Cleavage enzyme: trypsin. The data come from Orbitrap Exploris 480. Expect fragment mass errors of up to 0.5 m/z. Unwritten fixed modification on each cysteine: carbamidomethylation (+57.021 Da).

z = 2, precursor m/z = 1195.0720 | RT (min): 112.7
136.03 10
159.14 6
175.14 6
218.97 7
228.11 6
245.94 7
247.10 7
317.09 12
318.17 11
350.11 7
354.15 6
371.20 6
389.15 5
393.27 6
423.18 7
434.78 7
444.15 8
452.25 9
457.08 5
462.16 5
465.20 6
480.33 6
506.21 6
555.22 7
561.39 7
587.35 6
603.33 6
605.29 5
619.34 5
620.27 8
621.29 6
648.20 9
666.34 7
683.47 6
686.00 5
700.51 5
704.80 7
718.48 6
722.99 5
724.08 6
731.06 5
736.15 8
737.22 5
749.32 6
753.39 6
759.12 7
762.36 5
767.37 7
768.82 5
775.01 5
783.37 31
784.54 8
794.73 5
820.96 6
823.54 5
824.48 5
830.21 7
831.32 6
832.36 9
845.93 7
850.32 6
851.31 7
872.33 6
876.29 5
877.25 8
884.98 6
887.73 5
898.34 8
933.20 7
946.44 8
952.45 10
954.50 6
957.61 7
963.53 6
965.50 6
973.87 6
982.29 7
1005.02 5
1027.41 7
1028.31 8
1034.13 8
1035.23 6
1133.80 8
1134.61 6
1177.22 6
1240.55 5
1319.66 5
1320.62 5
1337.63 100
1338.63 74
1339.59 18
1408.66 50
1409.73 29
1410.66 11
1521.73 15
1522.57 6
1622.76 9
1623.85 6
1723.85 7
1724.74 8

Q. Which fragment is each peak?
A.
620.27 → y6
783.37 → y7
898.34 → y8
1027.41 → y9
1240.55 → y11
1337.63 → y12
1408.66 → y13
704.80 → y13 2+
1521.73 → y14
1622.76 → y15
1723.85 → y16
317.09 → b4
666.34 → b6
767.37 → b7
603.33 → y6-NH3
1319.66 → y12-H2O
946.44 → y17-H2O 2+
462.16 → b5-H2O
648.20 → b6-H2O
749.32 → b7-H2O
850.32 → b8-H2O
963.53 → b9-H2O
452.25 → a5
136.03 → imm Y
159.14 → imm W
784.54 → y7 isotope
1338.63 → y12 isotope
1409.73 → y13 isotope
1522.57 → y14 isotope
1623.85 → y15 isotope
1724.74 → y16 isotope

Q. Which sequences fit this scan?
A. SSAAYWTTLAPNVEDYSSSIAR
Certainty: 99%

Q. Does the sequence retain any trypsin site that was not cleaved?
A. Zero.

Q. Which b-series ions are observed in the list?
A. b4, b6 and b7.